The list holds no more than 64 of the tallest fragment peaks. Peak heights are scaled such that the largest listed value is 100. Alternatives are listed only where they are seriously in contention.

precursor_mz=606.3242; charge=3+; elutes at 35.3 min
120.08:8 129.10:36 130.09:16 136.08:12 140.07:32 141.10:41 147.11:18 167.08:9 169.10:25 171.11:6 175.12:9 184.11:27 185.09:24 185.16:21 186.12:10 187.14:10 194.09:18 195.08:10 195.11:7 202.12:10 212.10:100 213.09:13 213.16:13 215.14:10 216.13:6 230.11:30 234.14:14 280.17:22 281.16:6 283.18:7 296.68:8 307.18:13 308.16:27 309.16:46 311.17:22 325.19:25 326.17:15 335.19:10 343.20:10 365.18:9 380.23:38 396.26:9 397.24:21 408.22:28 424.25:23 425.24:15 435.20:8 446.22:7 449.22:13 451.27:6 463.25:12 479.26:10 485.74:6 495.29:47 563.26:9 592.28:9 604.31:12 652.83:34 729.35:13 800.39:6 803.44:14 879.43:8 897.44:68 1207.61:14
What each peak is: 175.12 is y1; 212.10 is b2; 311.17 is b3; 424.25 is b4; 729.35 is b7; 800.39 is b8; 194.09 is b2-H2O; 195.08 is b2-NH3; 184.11 is a2; 283.18 is a3; 396.26 is a4; 230.11 is int(ASA)
Putative peptide: NPVLM(ox)ASAMRKAVEAGR
Est. probability: 70%
Also possible: NPVLMASAM(ox)RKAVEAGR - 20%
From protein: Thiazole synthase (thiG, A0A285BUZ2)

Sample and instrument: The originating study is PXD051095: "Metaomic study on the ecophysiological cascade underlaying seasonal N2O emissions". Conditions of this sample: organism: wastewater treatment plant microbial community; extract: total protein, tryptic peptides. Digestion: trypsin. Which instrument and fragmentation? Q Exactive Plus and HCD.